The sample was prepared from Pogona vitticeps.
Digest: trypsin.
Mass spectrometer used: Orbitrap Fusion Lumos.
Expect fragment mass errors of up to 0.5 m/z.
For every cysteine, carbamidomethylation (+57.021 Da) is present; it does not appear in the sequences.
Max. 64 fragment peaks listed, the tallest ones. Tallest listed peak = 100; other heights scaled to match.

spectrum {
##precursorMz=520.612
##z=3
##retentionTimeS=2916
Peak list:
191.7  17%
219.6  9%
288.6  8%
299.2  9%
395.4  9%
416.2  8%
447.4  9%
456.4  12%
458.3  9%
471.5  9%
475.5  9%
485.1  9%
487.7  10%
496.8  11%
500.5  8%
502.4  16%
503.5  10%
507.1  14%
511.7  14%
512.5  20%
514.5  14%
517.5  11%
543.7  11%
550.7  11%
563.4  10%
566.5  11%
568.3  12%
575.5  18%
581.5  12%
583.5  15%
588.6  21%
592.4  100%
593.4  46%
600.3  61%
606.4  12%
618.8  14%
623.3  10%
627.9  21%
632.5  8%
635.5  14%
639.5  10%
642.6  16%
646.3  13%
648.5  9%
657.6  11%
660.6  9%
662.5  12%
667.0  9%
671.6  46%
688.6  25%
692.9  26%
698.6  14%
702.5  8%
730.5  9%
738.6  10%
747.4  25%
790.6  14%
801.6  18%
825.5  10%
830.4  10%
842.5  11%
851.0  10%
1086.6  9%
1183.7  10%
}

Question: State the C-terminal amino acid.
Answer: It is arginine (R).

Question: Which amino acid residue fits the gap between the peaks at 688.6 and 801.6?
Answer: Delta = 113.0; match: leucine or isoleucine (L/I) (residue mass 113.1).

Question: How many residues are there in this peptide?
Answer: The peptide is 15 residues long.

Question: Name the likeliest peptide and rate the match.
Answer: SMSAPGDLLIKQGSR
Chance of being right: 0.99

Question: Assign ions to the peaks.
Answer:
y4: 447.4
y5: 575.5
y6: 688.6
y7: 801.6
y8++: 458.3
y10: 1086.6
y11: 1183.7
y11++: 592.4
y12++: 627.9
y13++: 671.6
b7: 646.3